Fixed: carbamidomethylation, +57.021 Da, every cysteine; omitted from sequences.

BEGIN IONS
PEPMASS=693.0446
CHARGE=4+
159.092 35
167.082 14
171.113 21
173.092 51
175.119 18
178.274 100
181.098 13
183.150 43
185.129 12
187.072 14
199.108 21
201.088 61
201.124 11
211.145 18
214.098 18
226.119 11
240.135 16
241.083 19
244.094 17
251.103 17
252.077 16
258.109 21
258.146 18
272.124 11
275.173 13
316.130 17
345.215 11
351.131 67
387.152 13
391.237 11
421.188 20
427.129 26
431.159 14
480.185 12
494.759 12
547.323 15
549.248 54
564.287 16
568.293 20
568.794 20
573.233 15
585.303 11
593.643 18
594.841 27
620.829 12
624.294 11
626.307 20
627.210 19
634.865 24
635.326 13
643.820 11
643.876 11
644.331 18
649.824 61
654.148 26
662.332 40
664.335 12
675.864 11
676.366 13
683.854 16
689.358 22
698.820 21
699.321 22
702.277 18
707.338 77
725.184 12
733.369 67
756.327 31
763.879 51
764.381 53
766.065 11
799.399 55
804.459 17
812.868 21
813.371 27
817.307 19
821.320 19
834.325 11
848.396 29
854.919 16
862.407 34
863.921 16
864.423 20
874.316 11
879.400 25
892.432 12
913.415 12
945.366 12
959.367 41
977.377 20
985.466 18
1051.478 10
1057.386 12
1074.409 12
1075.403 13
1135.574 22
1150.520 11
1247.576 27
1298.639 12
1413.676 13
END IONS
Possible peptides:
#1 AEGEWEDQEALDYFS[Phospho]DKESGKQK: firm
PTMs: phosphorylation on S15; Formula: C116H170N29O48P; Monoisotopic mass: 2768.1491 Da; Explained intensity: 43%; Bond coverage: 15 of 22; Precursor neutral mass: 2768.149 Da; Residues the ladder does not order: A1-E2, Y13-D16, S19-K21, Q22-K23
Explained peaks: {"275.173": "y2", "547.323": "y5", "676.366": "y6", "804.459": "y7", "698.820": "y11 2+", "756.327": "y12 2+", "812.868": "y13 2+", "848.396": "y14 2+", "201.088": "b2", "258.109": "b3", "387.152": "b4", "573.233": "b5", "702.277": "b6", "817.307": "b7", "945.366": "b8", "1074.409": "b9", "258.146": "y2-NH3", "494.759": "y9-H3PO4 2+", "1135.574": "y10-H3PO4", "568.293": "y10-H3PO4 2+", "1298.639": "y11-H3PO4", "649.824": "y11-H3PO4 2+", "1413.676": "y12-H3PO4", "707.338": "y12-H3PO4 2+", "763.879": "y13-H3PO4 2+", "799.399": "y14-H3PO4 2+", "863.921": "y15-H3PO4 2+", "985.466": "y17-H3PO4 2+", "1057.386": "b9-NH3", "173.092": "a2", "431.159": "internal WED", "159.092": "imm W", "568.794": "y10-H3PO4 2+ isotope", "699.321": "y11 2+ isotope", "764.381": "y13-H3PO4 2+ isotope", "813.371": "y13 2+ isotope", "864.423": "y15-H3PO4 2+ isotope", "1075.403": "b9 isotope"}

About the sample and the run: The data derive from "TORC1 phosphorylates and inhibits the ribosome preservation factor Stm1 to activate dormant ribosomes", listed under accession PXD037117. The study covers Saccharomyces cerevisiae and Homo sapiens. Conditions of this sample: extract: phosphopeptides (Fe(III)-IMAC enrichment). Acquisition instrument: Orbitrap Fusion Lumos.